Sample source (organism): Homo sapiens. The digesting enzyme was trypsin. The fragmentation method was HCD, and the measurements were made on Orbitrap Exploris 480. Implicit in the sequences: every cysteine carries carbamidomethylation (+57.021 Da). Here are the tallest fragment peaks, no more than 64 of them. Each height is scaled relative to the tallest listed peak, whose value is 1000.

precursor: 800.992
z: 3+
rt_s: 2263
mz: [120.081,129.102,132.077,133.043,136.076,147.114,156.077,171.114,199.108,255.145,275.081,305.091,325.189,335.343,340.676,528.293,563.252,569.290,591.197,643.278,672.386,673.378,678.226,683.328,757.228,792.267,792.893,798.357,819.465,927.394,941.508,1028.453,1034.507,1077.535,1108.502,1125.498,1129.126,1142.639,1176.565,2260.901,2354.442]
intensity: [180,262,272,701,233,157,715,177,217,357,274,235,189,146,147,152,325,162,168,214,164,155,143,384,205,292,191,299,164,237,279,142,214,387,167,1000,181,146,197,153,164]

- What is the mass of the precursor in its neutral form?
  Mass (neutral) 2399.954 Da, computed as (m/z − 1.00728) × 3.

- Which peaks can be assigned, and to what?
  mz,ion
156.077,y1
255.145,y2
569.290,y4
683.328,y6
798.357,y7
927.394,y8
1028.453,y9
1125.498,y10
563.252,y10++
643.278,y11++
305.091,b3
678.226,b7
792.267,b9
171.114,internal PT-CO
199.108,internal PT
275.081,internal CN
325.189,internal PLN
133.043,immonium C(cam)

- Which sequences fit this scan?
  1. SGCNGDSGGPLNCPTEDGGWQVH (confidence 99%)